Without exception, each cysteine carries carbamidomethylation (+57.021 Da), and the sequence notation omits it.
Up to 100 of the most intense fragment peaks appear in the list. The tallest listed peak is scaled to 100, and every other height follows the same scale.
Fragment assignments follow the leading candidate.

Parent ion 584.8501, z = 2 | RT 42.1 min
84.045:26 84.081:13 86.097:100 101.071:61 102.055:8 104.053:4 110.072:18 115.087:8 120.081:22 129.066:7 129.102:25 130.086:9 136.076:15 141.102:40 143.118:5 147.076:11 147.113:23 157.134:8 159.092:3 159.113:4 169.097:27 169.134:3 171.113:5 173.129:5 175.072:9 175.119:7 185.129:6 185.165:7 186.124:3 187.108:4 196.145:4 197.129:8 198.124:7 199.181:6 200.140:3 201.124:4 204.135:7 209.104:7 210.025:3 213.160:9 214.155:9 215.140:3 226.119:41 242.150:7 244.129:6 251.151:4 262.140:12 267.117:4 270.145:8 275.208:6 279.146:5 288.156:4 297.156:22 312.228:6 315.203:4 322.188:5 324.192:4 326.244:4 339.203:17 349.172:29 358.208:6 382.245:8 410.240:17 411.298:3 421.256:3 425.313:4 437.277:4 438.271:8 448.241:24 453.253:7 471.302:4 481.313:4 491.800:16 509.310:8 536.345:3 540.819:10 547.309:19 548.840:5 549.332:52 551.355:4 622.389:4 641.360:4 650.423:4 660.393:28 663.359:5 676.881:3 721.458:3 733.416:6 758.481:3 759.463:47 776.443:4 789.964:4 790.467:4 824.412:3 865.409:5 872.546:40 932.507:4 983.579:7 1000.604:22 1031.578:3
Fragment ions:
147.11: y1+
262.14: y2+
349.17: y3+
448.24: y4+
547.31: y5+
660.39: y6+
759.46: y7+
872.55: y8+
1000.60: y9+
549.33: y10++
169.10: b2+
297.16: b3+
410.24: b4+
509.31: b5+
622.39: b6+
721.46: b7+
129.10: y1-H2O+
130.09: y1-NH3+
244.13: y2-H2O+
322.19: y6-NH3++
983.58: y9-NH3+
491.80: y9-H2O++
540.82: y10-NH3++
279.15: b3-H2O+
141.10: a2+
382.25: a4+
481.31: a5+
159.11: VS-CO internal
185.17: IV-CO internal
187.11: VS internal
198.12: PQ-CO internal
213.16: IV internal
214.16: QI-CO internal
226.12: PQ internal
242.15: QI internal
312.23: VLV internal
326.24: IVL internal
339.20: PQI internal
411.30: VLVV internal
425.31: IVLV internal
438.27: PQIV internal
551.36: PQIVL internal
650.42: PQIVLV internal
84.05: imm. Q-NH3
84.08: imm. K-NH3
86.10: imm. L/I
101.07: imm. Q
ID: APQIVLVVSN[+0.9840]K (0.99)
Precursor error: -0.6 ppm
Cleavages seen: 10 of 10
Protein: ABC-type transporter, periplasmic component (H16_A2383, Q0K943)
Location: 118-128
Neutral mass: 1167.686 Da
Order not fixed by the main ion series: none

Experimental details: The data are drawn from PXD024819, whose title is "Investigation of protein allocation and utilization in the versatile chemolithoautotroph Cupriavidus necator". The sample material stems from Cupriavidus necator H16. The sample: strain: H16 (DSM 428); genome: GCA_000009285.2; material: whole cells; setting: chemostat steady state; medium: minimal medium, ammonium limitation (fructose carbon source); dilution rate: 0.25 per hour. Proteins were digested with trypsin. Instrument and fragmentation method: Q Exactive HF, HCD.